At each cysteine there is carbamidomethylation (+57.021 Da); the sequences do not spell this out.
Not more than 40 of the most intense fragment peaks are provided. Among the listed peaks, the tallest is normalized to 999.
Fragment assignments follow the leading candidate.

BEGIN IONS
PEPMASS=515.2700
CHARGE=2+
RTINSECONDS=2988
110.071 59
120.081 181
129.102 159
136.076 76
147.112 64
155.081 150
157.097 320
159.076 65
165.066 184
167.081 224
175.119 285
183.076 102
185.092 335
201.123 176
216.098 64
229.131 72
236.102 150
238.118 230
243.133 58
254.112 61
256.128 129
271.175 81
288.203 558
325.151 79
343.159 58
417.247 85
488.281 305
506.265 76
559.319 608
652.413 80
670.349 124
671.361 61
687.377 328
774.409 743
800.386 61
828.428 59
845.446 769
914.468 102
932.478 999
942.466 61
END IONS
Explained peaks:
y1+	175.119
y2+	288.203
y3+	417.247
y4+	488.281
y5+	559.319
y6+	687.377
y7+	774.409
y8+	845.446
y9+	932.478
b2+	185.092
b3+	256.128
b4+	343.159
y2-NH3+	271.175
y6-NH3+	670.349
y9-H2O+	914.468
b2-H2O+	167.081
b3-H2O+	238.118
b4-H2O+	325.151
a2+	157.097
prec-H2O++	506.265
internal SA	159.076
internal SQ	216.098
internal EL	243.133
Peptide: PSASQAAELR, near certain, 99%
Molecular formula: C42H72N14O16
Error: +0.4 ppm
Intensity explained: 79%
Cleavages seen: 9 of 9
From protein: ADP-ribose glycohydrolase MACROD1 (MACROD1, Q9BQ69)
Taxon: Homo sapiens
Measured neutral mass: 1028.525 Da
Order taken from the database: none

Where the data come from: Source organism: Homo sapiens. Method used for fragmentation: HCD.